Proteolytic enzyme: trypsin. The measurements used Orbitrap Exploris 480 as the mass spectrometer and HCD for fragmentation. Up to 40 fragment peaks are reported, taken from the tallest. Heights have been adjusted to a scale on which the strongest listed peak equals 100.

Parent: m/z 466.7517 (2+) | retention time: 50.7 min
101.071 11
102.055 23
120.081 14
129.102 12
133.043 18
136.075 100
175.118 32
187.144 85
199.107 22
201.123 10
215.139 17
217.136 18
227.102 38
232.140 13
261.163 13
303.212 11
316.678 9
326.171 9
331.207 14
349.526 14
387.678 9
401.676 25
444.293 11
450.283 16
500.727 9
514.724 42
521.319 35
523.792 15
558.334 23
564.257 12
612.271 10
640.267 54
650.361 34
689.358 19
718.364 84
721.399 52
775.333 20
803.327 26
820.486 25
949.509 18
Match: TLC[Carbamidomethyl]NLVGR (confidence 99%)
Elemental formula: C38H69N13O12S
Precursor mass error: -2.2 ppm
Explained intensity: 29%
Bonds covered: 6 of 7
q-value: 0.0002
Peak labels:
mz,ion
175.12,y1
232.14,y2
331.21,y3
444.29,y4
558.33,y5
718.36,y6
215.14,b2
187.14,a2
133.04,C(cam) immonium
Looks chimeric with: QADREGYPEVAEAFKR (4+), giving y2 303.21, y3 450.28, y4 521.32, y5 650.36, y6 721.40, y8 949.51